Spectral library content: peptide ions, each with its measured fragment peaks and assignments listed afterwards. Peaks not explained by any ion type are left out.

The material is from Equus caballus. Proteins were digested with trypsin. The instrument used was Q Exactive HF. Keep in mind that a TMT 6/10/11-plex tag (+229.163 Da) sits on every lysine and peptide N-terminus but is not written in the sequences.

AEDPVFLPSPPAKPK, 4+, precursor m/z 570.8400
moz 120.081; I 89; ann Imm-F
moz 157.097; I 15; ann PS-CO internal
moz 167.081; I 9; ann PS-H2O internal
moz 185.092; I 12; ann PS internal
moz 230.170; I 45; ann tag ion
moz 273.212; I 4; ann a1
moz 301.207; I 6; ann b1
moz 333.563; I 5; ann y5^3
moz 365.914; I 22; ann y6^3
moz 376.275; I 15; ann y1
moz 402.255; I 3; ann a2
moz 415.796; I 4; ann y3^2
moz 430.250; I 9; ann b2
moz 451.315; I 8; ann y4^2
moz 473.328; I 37; ann y2
moz 499.841; I 51; ann y5^2
moz 526.354; I 6; ann PAK internal
moz 527.266; I 3; ann b3-H2O
moz 545.276; I 75; ann b3
moz 548.368; I 100; ann y6^2
moz 591.884; I 19; ann y7^2
moz 623.407; I 6; ann PPAK internal
moz 640.410; I 32; ann y8^2
moz 642.329; I 32; ann b4
moz 713.402; I 18; ann a5
moz 741.397; I 62; ann b5
moz 807.491; I 4; ann PSPPAK internal
moz 860.471; I 11; ann a6
moz 888.465; I 32; ann b6
moz 901.622; I 3; ann y4
moz 998.675; I 11; ann y5
moz 1001.549; I 4; ann b7
moz 1095.728; I 4; ann y6
Assignment confidence: 99%

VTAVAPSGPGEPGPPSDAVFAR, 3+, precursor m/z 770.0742
moz 155.081; I 39; ann GP internal
moz 173.092; I 5; ann TA internal
moz 175.119; I 11; ann y1
moz 212.103; I 9; ann GPG internal
moz 224.103; I 11; ann PSG-H2O internal
moz 230.170; I 38; ann tag ion
moz 242.113; I 4; ann PSG internal
moz 256.129; I 5; ann APS internal
moz 284.124; I 25; ann PGE internal
moz 301.244; I 6; ann a1
moz 313.150; I 5; ann APSG internal
moz 329.238; I 14; ann b1
moz 341.146; I 9; ann GPGE internal
moz 393.224; I 7; ann y3
moz 396.187; I 5; ann PSGPG internal
moz 397.171; I 4; ann PPSD internal
moz 430.286; I 13; ann b2
moz 431.724; I 10; ann y8^2
moz 473.328; I 7; ann a3
moz 480.251; I 50; ann y9^2
moz 501.323; I 48; ann b3
moz 525.230; I 14; ann PSGPGE internal
moz 557.287; I 6; ann y11^2
moz 563.330; I 32; ann y5
moz 572.396; I 10; ann a4
moz 600.391; I 74; ann b4
moz 643.434; I 5; ann a5
moz 671.429; I 100; ann b5
moz 678.357; I 6; ann y6
moz 765.389; I 11; ann y7
moz 855.513; I 10; ann b7
moz 862.441; I 43; ann y8
moz 912.535; I 18; ann b8
moz 959.494; I 18; ann y9
moz 1016.515; I 23; ann y10
moz 1113.568; I 90; ann y11
moz 1195.651; I 6; ann b11
Assignment confidence: 99%

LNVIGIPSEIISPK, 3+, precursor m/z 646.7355
moz 157.097; I 10; ann PS-CO internal
moz 167.081; I 21; ann PS-H2O internal
moz 185.092; I 16; ann PS internal
moz 199.071; I 3; ann SE-H2O internal
moz 201.123; I 4; ann IS internal
moz 217.082; I 4; ann SE internal
moz 230.170; I 40; ann tag ion
moz 237.168; I 15; ann y2^2
moz 296.124; I 34; ann PSE-H2O internal
moz 312.155; I 8; ann SEI-H2O internal
moz 314.134; I 34; ann PSE internal
moz 315.259; I 4; ann a1
moz 330.166; I 3; ann SEI internal
moz 343.254; I 8; ann b1
moz 376.275; I 64; ann y1
moz 427.218; I 11; ann IPSE internal
moz 457.297; I 16; ann b2
moz 473.328; I 99; ann y2
moz 528.370; I 14; ann a3
moz 542.349; I 6; ann y3-H2O
moz 556.365; I 33; ann b3
moz 560.360; I 63; ann y3
moz 669.449; I 24; ann b4
moz 673.444; I 32; ann y4
moz 726.470; I 100; ann b5
moz 786.527; I 6; ann y5
moz 811.560; I 17; ann a6
moz 839.555; I 74; ann b6
moz 1002.603; I 3; ann y7
moz 1099.655; I 4; ann y8
moz 1124.686; I 4; ann a9
moz 1152.682; I 16; ann b9
Assignment confidence: 99%

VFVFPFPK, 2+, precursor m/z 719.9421
moz 120.081; I 11; ann Imm-F
moz 217.134; I 7; ann FP-CO internal
moz 219.149; I 3; ann FV-CO internal
moz 230.170; I 98; ann tag ion
moz 245.128; I 6; ann FP internal
moz 247.144; I 4; ann FV internal
moz 301.244; I 28; ann a1
moz 329.238; I 43; ann b1
moz 376.276; I 18; ann y1
moz 448.312; I 7; ann a2
moz 473.328; I 100; ann y2
moz 476.307; I 53; ann b2
moz 547.380; I 14; ann a3
moz 575.375; I 51; ann b3
moz 620.396; I 9; ann y3
moz 694.447; I 6; ann a4
moz 717.449; I 49; ann y4
moz 722.444; I 34; ann b4
moz 819.497; I 3; ann b5
moz 864.516; I 18; ann y5
moz 938.569; I 4; ann a6
moz 963.588; I 3; ann y6
moz 966.564; I 5; ann b6
moz 1110.653; I 6; ann y7
Assignment confidence: 99%

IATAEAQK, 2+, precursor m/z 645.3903
moz 230.170; I 100; ann tag ion
moz 315.259; I 29; ann a1
moz 343.254; I 31; ann b1
moz 376.275; I 27; ann y1
moz 386.296; I 3; ann a2
moz 414.291; I 18; ann b2
moz 487.307; I 2; ann y2-NH3
moz 487.345; I 2; ann a3
moz 497.327; I 2; ann b3-H2O
moz 504.334; I 12; ann y2
moz 515.339; I 14; ann b3
moz 558.380; I 2; ann a4
moz 568.364; I 2; ann b4-H2O
moz 575.371; I 16; ann y3
moz 586.376; I 12; ann b4
moz 636.387; I 2; ann precursor-H2O^2
moz 636.884; I 4; ann precursor-NH3^2
moz 687.421; I 3; ann a5
moz 704.413; I 8; ann y4
moz 715.418; I 19; ann b5
moz 775.451; I 14; ann y5
moz 786.456; I 11; ann b6
moz 876.498; I 15; ann y6
moz 886.520; I 2; ann a7
moz 914.516; I 7; ann b7
moz 947.535; I 31; ann y7
Assignment confidence: 99%

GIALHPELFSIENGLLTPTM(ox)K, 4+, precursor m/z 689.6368
moz 110.072; I 28; ann Imm-H
moz 120.081; I 28; ann Imm-F
moz 171.113; I 14; ann GL internal
moz 199.107; I 19; ann TP internal
moz 215.139; I 12; ann LT internal
moz 227.102; I 20; ann PE internal
moz 230.170; I 42; ann tag ion
moz 340.186; I 17; ann PEL internal
moz 361.209; I 51; ann y4^2
moz 361.231; I 16; ann b5^2
moz 376.275; I 39; ann y1
moz 411.733; I 11; ann y5^2
moz 459.312; I 30; ann y2-CH4SO
moz 471.312; I 24; ann b3
moz 474.279; I 53; ann b7^2
moz 523.311; I 20; ann y2
moz 530.821; I 54; ann b8^2
moz 560.360; I 27; ann y3-CH4SO
moz 584.396; I 59; ann b4
moz 604.355; I 39; ann b9^2
moz 624.358; I 23; ann y3
moz 638.865; I 88; ann b10-H2O^2
moz 647.871; I 46; ann b10^2
moz 657.412; I 100; ann y4-CH4SO
moz 693.460; I 20; ann a5
moz 695.407; I 32; ann b11-H2O^2
moz 704.415; I 16; ann b11^2
moz 721.410; I 60; ann y4
moz 721.455; I 79; ann b5
moz 758.462; I 22; ann y5-CH4SO
moz 768.933; I 42; ann b12^2
moz 822.457; I 33; ann y5
moz 825.955; I 14; ann b13^2
moz 854.466; I 49; ann b14^2
Assignment confidence: 99%